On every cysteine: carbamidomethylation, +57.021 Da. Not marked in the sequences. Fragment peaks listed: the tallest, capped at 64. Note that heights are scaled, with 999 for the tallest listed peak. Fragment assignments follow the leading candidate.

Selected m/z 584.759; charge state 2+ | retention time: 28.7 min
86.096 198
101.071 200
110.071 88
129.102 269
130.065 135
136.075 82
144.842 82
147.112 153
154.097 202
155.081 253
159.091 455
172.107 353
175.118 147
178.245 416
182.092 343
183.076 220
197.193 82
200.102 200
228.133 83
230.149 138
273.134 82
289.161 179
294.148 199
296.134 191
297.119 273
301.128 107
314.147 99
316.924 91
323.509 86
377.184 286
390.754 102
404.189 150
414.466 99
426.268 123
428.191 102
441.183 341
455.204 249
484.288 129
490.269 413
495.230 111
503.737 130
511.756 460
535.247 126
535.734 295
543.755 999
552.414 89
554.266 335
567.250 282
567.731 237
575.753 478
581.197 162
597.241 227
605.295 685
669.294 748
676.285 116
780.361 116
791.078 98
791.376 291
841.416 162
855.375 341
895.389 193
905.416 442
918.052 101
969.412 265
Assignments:
| m/z | ion |
|---|---|
| 147.112 | y1 |
| 294.148 | y2 |
| 441.183 | y3 |
| 554.266 | y4 |
| 669.294 | y5 |
| 855.375 | y6 |
| 428.191 | y6++ |
| 969.412 | y7 |
| 200.102 | b2 |
| 314.147 | b3 |
| 129.102 | y1-H2O |
| 230.149 | y2-CH4SO |
| 377.184 | y3-CH4SO |
| 490.269 | y4-CH4SO |
| 605.295 | y5-CH4SO |
| 791.376 | y6-CH4SO |
| 905.416 | y7-CH4SO |
| 182.092 | b2-H2O |
| 183.076 | b2-NH3 |
| 296.134 | b3-H2O |
| 297.119 | b3-NH3 |
| 597.241 | b5-H2O |
| 101.071 | a1 |
| 172.107 | a2 |
| 575.753 | precursor-H2O++ |
| 86.096 | L/I immonium |
| 159.091 | W immonium |
Suggested sequence: QANWDLM[+15.9949]M[+15.9949]K
Posterior probability: 99%
PTMs: oxidation on M7 and oxidation on M8
Elemental formula: C49H77N13O16S2
Monoisotopic mass: 1167.5053 Da
Matched intensity: 55%
Order not fixed by the main ion series: Q1-A2

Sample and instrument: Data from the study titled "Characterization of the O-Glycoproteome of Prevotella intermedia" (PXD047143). The sample material stems from Prevotella intermedia ATCC 25611 = DSM 20706. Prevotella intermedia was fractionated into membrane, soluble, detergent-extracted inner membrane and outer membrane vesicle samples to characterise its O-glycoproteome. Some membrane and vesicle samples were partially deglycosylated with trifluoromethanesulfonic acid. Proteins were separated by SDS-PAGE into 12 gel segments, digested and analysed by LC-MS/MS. Experimental condition: strain: ATCC 25611. Digestion: trypsin. MS/MS acquired on Orbitrap Fusion Lumos.